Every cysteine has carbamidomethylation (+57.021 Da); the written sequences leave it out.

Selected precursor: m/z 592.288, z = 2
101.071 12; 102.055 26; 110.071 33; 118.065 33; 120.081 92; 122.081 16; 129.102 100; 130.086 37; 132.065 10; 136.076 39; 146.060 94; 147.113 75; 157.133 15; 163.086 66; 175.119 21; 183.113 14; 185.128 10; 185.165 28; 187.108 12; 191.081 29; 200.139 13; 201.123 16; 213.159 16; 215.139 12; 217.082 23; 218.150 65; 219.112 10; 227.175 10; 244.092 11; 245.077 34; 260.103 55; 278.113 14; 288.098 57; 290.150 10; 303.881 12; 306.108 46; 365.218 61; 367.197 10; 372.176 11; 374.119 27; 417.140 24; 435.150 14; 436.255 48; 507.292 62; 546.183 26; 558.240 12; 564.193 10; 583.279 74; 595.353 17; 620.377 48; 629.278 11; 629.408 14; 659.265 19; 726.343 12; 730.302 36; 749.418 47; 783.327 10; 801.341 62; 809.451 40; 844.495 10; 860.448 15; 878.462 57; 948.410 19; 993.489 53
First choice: W[Trp->Kynurenin]DEELAAFAK
Assignment confidence: 90%
Runners-up: nothing close
Bond coverage: 9 of 9; From protein: Peptidase inhibitor 16 (PI16, Q6UXB8); Residues: 59-68; Species: Homo sapiens; Precursor neutral mass: 1182.561 Da; Residues whose order the peaks leave open: none
Assigned peaks:
101.071 12 ?; 102.055 26 Imm-E; 110.071 33 ?; 118.065 33 ?; 120.081 92 Imm-F; 122.081 16 ?; 129.102 100 y1-H2O; 130.086 37 y1-NH3; 132.065 10 ?; 136.076 39 ?; 146.060 94 ?; 147.113 75 y1; 157.133 15 internal LA-CO; 163.086 66 a1; 175.119 21 ?; 183.113 14 ?; 185.128 10 internal LA; 185.165 28 ?; 187.108 12 ?; 191.081 29 ?; 200.139 13 y2-H2O; 201.123 16 y2-NH3; 213.159 16 ?; 215.139 12 ?; 217.082 23 internal DE-CO; 218.150 65 y2; 219.112 10 internal AF; 227.175 10 ?; 244.092 11 ?; 245.077 34 internal DE; 260.103 55 ?; 278.113 14 a2; 288.098 57 b2-H2O; 290.150 10 internal AAF; 303.881 12 ?; 306.108 46 b2; 365.218 61 y3; 367.197 10 ?; 372.176 11 internal EEL; 374.119 27 internal DEE; 417.140 24 b3-H2O; 435.150 14 b3; 436.255 48 y4; 507.292 62 y5; 546.183 26 b4-H2O; 558.240 12 ?; 564.193 10 b4; 583.279 74 precursor-H2O++; 595.353 17 ?; 620.377 48 y6; 629.278 11 ?; 629.408 14 ?; 659.265 19 b5-H2O; 726.343 12 ?; 730.302 36 b6-H2O; 749.418 47 y7; 783.327 10 ?; 801.341 62 b7-H2O; 809.451 40 ?; 844.495 10 ?; 860.448 15 y8-H2O; 878.462 57 y8; 948.410 19 b8-H2O; 993.489 53 y9

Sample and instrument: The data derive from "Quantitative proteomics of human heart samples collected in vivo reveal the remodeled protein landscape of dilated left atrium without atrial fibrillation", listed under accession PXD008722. Derived from Homo sapiens. Protease for the digest: trypsin. Acquired on Q Exactive with HCD.